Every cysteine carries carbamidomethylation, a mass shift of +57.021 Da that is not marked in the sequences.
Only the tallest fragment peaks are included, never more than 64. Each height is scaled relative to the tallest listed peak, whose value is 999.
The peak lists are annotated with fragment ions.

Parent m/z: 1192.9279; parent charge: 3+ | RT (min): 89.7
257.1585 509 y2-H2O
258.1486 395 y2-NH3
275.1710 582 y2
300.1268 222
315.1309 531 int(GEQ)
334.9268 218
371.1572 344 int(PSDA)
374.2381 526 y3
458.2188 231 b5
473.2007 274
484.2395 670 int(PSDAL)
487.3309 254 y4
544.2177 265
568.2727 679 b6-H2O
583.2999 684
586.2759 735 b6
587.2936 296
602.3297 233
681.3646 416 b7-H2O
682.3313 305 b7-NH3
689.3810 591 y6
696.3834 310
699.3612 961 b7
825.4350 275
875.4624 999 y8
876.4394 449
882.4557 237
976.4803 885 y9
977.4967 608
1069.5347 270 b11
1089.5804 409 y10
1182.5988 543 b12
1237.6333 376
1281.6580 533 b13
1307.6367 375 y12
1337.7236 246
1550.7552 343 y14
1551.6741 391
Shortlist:
  LSAGEQIPSDALVLEGFAEVNEAM(ox)LTGESDLVQK (probable)
Modified residues: oxidation on M24
Elemental formula: C154H250N38O57S
Monoisotopic mass: 3575.7553 Da
Precursor mass error: +1.8 ppm
Intensity explained: 70%
Bonds covered: 15 of 33
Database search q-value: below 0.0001
From protein: Probable cation-transporting ATPase exp7 (exp7, P35597)
Protein positions: 125-158
Protein's organism: Streptococcus pneumoniae
Precursor neutral mass: 3575.762 Da
Order taken from the database: L1-E5, P8-A11, L14-V20, N21-E22, A23-M24, G27-E28, S29-D30, Q33-K34

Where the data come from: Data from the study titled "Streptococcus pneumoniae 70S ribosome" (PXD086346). The material is from Streptococcus pneumoniae TIGR4. Sample conditions: strain: TIGR4; material: purified 70S ribosome; genotype: wild type; extract: in-gel trypsin digest, three gel slices. The protease used was trypsin. These spectra were measured on Q Exactive HF.